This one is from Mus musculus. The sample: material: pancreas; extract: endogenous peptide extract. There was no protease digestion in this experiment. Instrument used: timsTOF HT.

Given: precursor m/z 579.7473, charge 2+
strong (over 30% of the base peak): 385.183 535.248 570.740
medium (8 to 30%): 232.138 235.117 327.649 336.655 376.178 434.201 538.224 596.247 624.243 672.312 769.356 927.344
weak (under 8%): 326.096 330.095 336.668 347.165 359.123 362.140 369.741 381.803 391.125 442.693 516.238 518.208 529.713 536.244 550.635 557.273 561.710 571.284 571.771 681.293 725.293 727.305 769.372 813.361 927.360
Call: (pyro)-QYDPHTSDGR [99%]
PTMs: cyclisation to pyroglutamate on the N-terminus
Mass error: +5.4 ppm
Observed mass: 1157.480 Da
Marked peaks:
385.183: y7++
535.248: y5+
570.740: parent-H2O++
376.178: y7-H2O++
672.312: y6+
624.243: b5+
927.344: b8+
434.201: y4+
232.138: y2+
336.655: y6++
596.247: a5+
538.224: internal-PHTSD
327.649: y6-H2O++
235.117: internal-PH
769.356: y7+
442.693: y8++
347.165: y3+
725.293: b6+
362.140: a3+